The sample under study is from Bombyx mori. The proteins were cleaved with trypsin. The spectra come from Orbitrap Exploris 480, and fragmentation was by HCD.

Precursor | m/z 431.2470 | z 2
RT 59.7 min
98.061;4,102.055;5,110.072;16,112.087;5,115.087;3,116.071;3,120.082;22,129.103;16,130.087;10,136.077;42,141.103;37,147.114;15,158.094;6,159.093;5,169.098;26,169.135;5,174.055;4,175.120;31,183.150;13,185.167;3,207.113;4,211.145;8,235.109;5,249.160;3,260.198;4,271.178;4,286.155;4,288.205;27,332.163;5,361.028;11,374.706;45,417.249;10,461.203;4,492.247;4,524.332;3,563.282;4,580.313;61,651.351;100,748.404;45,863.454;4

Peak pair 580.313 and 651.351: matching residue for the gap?
Difference 71.038, in line with alanine (A) (residue mass 71.037).

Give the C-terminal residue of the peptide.
Arginine, symbol R.

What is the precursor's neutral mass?
First m/z − 1.00728, then × 2: 860.479 Da.

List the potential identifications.
1) LPAYELR, probability 99%

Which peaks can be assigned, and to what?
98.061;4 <n/a>,102.055;5 <immonium E>,110.072;16 <n/a>,112.087;5 <immonium R-NH3>,115.087;3 <n/a>,116.071;3 <n/a>,120.082;22 <n/a>,129.103;16 <n/a>,130.087;10 <n/a>,136.077;42 <immonium Y>,141.103;37 <int(PA-CO)>,147.114;15 <n/a>,158.094;6 <y1-NH3>,159.093;5 <n/a>,169.098;26 <int(PA)>,169.135;5 <n/a>,174.055;4 <n/a>,175.120;31 <y1>,183.150;13 <a2>,185.167;3 <n/a>,207.113;4 <int(AY-CO)>,211.145;8 <b2>,235.109;5 <int(AY)>,249.160;3 <n/a>,260.198;4 <n/a>,271.178;4 <y2-NH3>,286.155;4 <n/a>,288.205;27 <y2>,332.163;5 <int(PAY)>,361.028;11 <n/a>,374.706;45 <y6^2>,417.249;10 <y3>,461.203;4 <int(PAYE)>,492.247;4 <n/a>,524.332;3 <n/a>,563.282;4 <y4-NH3>,580.313;61 <y4>,651.351;100 <y5>,748.404;45 <y6>,863.454;4 <n/a>

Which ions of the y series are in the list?
y1, y2, y3, y4, y5 and y6.

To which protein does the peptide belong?
E3 ubiquitin-protein ligase (A0A8R2LUB2), residues 521 to 527.

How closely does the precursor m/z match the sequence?
m/z calculated: 431.2451. Resulting error: +4.5 ppm.

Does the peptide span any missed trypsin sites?
There are none.